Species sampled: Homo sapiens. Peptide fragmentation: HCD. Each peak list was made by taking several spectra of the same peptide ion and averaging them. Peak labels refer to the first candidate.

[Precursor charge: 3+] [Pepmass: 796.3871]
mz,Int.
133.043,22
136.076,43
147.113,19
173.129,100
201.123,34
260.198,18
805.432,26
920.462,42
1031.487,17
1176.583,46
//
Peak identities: y1 = 147.113, y2 = 260.198, y7 = 805.432, y8 = 920.462, y11 = 1176.583, b2 = 201.123, y9-NH3 = 1031.487, a2 = 173.129, imm(C(cam)) = 133.043
Assignment: SISTAFSMLC(+57.02)LGAQDSTLDEIK, 90%
Modifications: carbamidomethylation on C10
Elemental formula: C101H167N25O37S2
Theoretical neutral mass: 2386.1396 Da
Bonds covered: 6 of 21
Taxon: Homo sapiens
Stretches of unproven order: S1-I2, S3-L11, G12-Q14, S16-E20